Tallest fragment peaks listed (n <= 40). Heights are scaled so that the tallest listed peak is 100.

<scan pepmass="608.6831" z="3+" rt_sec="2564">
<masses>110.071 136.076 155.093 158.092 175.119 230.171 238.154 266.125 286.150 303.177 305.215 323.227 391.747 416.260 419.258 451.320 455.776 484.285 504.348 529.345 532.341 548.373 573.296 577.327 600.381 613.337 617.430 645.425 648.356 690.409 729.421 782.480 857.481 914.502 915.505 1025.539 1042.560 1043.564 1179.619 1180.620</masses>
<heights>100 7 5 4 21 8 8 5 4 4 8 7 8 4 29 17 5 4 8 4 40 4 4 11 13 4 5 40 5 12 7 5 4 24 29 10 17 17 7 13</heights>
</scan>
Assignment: (+304.21)-NILHQGQEAILQR
Assignment confidence: high
Next best: none
Modified residues: a TMTpro tag on the N-terminus; Bonds covered: 12 of 12; Source protein: m7GpppX diphosphatase (DCPS, Q96C86); Taxon: Homo sapiens; Measured neutral mass: 1823.027 Da; Residues whose order the peaks leave open: none
Matched peaks: H immonium at 110.071, b3 at 645.425, b2 at 532.341, b1 at 419.258, y8 at 914.502, y1 at 175.119, y9 isotope at 1043.564, y9 at 1042.560, y5 at 600.381, y9-17 at 1025.539, a2 at 504.348, tag ion at 305.215, b4^2 at 391.747, y6 at 729.421, y10 at 1179.619, b5^2 at 455.776, b4 at 782.480, b9^2 at 648.356, internal HQ at 266.125, a3 at 617.430, y1-17 at 158.092, y2 at 303.177, y3 at 416.260, y7 at 857.481, y2-17 at 286.150, b6^2 at 484.285, y4 at 529.345

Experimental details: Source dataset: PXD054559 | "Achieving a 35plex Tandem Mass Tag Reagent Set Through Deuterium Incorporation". This sample is of Homo sapiens origin. Experimental condition: material: cells. Digested with trypsin. The method of fragmentation was HCD.